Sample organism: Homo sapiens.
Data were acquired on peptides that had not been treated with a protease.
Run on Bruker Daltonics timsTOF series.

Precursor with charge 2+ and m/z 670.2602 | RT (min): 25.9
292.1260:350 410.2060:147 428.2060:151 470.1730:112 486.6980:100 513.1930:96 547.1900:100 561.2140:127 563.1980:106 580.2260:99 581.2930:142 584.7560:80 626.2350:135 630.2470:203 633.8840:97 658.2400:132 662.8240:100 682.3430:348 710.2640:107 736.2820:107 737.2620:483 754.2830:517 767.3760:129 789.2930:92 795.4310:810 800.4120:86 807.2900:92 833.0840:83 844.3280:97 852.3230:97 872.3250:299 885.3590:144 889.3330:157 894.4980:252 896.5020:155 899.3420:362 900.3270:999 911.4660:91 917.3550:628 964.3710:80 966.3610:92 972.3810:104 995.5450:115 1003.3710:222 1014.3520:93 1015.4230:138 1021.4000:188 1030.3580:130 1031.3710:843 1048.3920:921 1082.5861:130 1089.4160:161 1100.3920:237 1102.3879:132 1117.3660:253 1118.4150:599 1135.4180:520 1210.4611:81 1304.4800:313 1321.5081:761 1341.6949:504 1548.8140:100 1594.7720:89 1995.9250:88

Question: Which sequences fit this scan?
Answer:
  QNMNHEYMSW	99%

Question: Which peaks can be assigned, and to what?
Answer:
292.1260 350 y2
410.2060 147 ?
428.2060 151 ?
470.1730 112 b4-18
486.6980 100 ?
513.1930 96 ?
547.1900 100 ?
561.2140 127 internal HEYM
563.1980 106 ?
580.2260 99 ?
581.2930 142 ?
584.7560 80 ?
626.2350 135 ?
630.2470 203 ?
633.8840 97 ?
658.2400 132 ?
662.8240 100 ?
682.3430 348 ?
710.2640 107 ?
736.2820 107 b6-18
737.2620 483 b6-17
754.2830 517 b6
767.3760 129 ?
789.2930 92 ?
795.4310 810 ?
800.4120 86 ?
807.2900 92 ?
833.0840 83 ?
844.3280 97 ?
852.3230 97 y6
872.3250 299 ?
885.3590 144 ?
889.3330 157 ?
894.4980 252 ?
896.5020 155 ?
899.3420 362 b7-18
900.3270 999 b7-17
911.4660 91 ?
917.3550 628 b7
964.3710 80 ?
966.3610 92 y7
972.3810 104 ?
995.5450 115 ?
1003.3710 222 ?
1014.3520 93 ?
1015.4230 138 ?
1021.4000 188 ?
1030.3580 130 b8-18
1031.3710 843 b8-17
1048.3920 921 b8
1082.5861 130 ?
1089.4160 161 ?
1100.3920 237 ?
1102.3879 132 ?
1117.3660 253 ?
1118.4150 599 ?
1135.4180 520 b9
1210.4611 81 ?
1304.4800 313 ?
1321.5081 761 ?
1341.6949 504 ?
1548.8140 100 ?
1594.7720 89 ?
1995.9250 88 ?